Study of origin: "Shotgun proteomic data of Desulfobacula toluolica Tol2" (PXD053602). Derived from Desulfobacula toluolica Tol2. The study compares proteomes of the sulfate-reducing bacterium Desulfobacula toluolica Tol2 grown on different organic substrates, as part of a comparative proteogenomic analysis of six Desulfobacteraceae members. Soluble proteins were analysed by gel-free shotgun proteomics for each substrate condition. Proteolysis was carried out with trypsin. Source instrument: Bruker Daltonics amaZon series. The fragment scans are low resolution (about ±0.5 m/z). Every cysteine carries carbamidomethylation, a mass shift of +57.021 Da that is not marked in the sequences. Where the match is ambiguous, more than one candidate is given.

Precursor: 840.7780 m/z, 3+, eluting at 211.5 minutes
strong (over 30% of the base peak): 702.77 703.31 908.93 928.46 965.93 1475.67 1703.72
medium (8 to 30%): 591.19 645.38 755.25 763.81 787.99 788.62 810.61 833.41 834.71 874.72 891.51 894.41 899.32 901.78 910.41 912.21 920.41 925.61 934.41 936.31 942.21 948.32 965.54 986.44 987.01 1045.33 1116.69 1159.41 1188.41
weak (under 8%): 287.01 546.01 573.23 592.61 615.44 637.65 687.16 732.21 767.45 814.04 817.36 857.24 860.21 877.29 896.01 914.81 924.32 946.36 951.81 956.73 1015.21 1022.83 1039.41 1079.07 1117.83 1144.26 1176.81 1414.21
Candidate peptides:
  SFENIILEVADPVATIFFNRPK (0.90)
Modifications: none; Elemental formula: C118H182N28O33; Calculated monoisotopic mass: 2519.3424 Da; Share of listed intensity explained: 50%; Backbone bonds with an ion: 8 of 21; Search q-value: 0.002; Species: Desulfobacula toluolica; Residues whose order the peaks leave open: S1-E3, N4-I5, P12-K22
Ions assigned:
573.23	b5-H2O
591.19	b5
645.38	y11 2+
687.16	b6-NH3
702.77	y12 2+
787.99	y14 2+
817.36	b7
834.71	prec-H2O 3+
908.93	y16 2+
928.46	b8-H2O
946.36	b8
965.93	y17 2+
1045.33	b9
1079.07	y19 2+
1116.69	b10
1117.83	b10 13C
1475.67	y13
1703.72	y15